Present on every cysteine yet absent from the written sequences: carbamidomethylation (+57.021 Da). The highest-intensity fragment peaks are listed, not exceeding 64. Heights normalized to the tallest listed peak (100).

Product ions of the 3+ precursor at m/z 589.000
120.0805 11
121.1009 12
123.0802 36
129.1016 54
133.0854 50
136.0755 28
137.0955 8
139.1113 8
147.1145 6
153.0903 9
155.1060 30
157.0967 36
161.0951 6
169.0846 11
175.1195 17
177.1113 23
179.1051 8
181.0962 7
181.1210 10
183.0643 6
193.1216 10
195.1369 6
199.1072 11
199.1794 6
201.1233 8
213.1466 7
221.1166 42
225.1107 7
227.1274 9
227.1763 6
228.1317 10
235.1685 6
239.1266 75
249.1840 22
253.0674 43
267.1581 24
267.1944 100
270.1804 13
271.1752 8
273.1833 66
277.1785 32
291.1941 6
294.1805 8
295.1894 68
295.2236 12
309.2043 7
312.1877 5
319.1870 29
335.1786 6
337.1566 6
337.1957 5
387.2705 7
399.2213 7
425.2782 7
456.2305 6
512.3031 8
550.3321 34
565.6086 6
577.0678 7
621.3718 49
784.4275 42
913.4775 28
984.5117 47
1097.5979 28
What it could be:
#1 (carb)-IISPTLLAEYAYVLR (99%)
PTMs: carbamylation on the N-terminus
Elemental formula: C83H133N19O23
Intensity explained: 33%
Bonds covered: 10 of 14
From protein: tRNA (guanine-N(7)-)-methyltransferase (METTL1, Q9UBP6)
Neutral mass: 1763.978 Da
Residues whose order the peaks leave open: S3-L6, V13-L14
Assignments:
129.1016,a1
136.0755,Y immonium
157.0967,b1
175.1195,y1
267.1581,y4-NH3^2
270.1804,b2
271.1752,y2-NH3
387.2705,y3
399.2213,int(ISPT)
425.2782,int(PTLL)
550.3321,y4
621.3718,y5
784.4275,y6
913.4775,y7
984.5117,y8
1097.5979,y9

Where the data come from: The sample was taken from Homo sapiens. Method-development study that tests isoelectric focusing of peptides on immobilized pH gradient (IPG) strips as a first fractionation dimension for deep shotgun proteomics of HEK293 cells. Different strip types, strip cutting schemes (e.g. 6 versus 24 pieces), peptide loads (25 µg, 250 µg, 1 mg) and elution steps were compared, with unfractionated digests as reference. Sample conditions: run type: fraction series; strain: HEK293; material: cells; dose: 1 mg peptide; fraction: 01. Protein digestion was performed with trypsin. Fragmentation mode: HCD.